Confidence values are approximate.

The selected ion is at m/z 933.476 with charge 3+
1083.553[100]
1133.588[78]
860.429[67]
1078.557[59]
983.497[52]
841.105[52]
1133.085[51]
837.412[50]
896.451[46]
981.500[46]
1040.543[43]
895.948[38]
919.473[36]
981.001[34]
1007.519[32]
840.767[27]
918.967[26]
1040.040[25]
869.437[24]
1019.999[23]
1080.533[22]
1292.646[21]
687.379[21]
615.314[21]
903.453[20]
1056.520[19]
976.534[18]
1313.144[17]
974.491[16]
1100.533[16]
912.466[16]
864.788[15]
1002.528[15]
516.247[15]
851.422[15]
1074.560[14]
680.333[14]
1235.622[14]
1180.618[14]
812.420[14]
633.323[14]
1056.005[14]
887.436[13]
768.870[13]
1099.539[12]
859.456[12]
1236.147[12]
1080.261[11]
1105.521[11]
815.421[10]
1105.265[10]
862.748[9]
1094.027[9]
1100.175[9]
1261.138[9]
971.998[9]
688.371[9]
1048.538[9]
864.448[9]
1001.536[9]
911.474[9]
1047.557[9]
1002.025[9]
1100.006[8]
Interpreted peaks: y20^2 1083.553 | y21^2 isotope 1133.588 | y16-H2O^2 860.429 | y18^2 983.497 | y21^2 1133.085 | y19^2 isotope 1040.543 | y17^2 isotope 919.473 | y17^2 918.967 | y19^2 1040.040 | y16^2 869.437 | y24^2 1292.646 | b6-H2O 615.314 | y18-H2O^2 974.491 | b5-H2O 516.247 | y15^2 812.420 | b6 633.323 | b8-H2O 815.421
Match: TLDGFVSIEVNPLLAHETEASISEAR [0.90]
Chemical formula: C122H196N32O43 | Theoretical neutral mass: 2797.4134 Da | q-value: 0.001 | Precursor neutral mass: 2797.406 Da | Residues the ladder does not order: T1-L2, D3-F5, P12-R26

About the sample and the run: Cleavage enzyme: trypsin. Instrument: LTQ Orbitrap Velos; fragmentation: CID.